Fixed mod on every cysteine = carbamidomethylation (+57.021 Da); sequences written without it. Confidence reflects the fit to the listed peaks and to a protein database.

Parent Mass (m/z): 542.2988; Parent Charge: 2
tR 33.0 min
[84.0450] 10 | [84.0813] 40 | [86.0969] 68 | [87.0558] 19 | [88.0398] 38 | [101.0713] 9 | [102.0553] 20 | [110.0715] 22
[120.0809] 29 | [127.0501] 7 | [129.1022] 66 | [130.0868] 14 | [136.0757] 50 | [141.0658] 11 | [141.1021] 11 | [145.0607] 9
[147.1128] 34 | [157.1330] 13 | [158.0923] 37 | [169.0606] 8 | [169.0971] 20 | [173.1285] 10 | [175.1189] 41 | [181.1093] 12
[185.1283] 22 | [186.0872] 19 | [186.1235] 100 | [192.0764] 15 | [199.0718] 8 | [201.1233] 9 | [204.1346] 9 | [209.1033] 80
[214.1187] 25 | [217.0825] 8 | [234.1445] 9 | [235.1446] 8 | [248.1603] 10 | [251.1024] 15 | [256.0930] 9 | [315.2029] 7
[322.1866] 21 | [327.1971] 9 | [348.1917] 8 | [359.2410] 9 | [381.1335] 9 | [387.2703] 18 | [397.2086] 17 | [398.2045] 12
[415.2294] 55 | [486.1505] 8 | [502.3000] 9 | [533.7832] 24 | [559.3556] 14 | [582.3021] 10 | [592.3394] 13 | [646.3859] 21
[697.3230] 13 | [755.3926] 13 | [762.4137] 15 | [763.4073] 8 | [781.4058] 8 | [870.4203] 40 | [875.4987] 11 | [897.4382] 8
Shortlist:
1. AHLAYIPNGK (50%)
2. AHIAYIPNGK (45%)
Precursor neutral mass: 1082.583 Da
Identified fragments, taking the likeliest candidate: imm. K-NH3 (84.0813); imm. L/I (86.0969); imm. N (87.0558); imm. H (110.0715); y1-H2O (129.1022); y1-NH3 (130.0868); imm. Y (136.0757); y1 (147.1128); a2 (181.1093); y2-H2O (186.1235); y2 (204.1346); b2 (209.1033); b3 (322.1866); internal LAY (348.1917); y4-NH3 (398.2045); y4 (415.2294); precursor-NH3++ (533.7832); y7 (762.4137); y8 (875.4987)

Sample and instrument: The proteins had been digested by trypsin.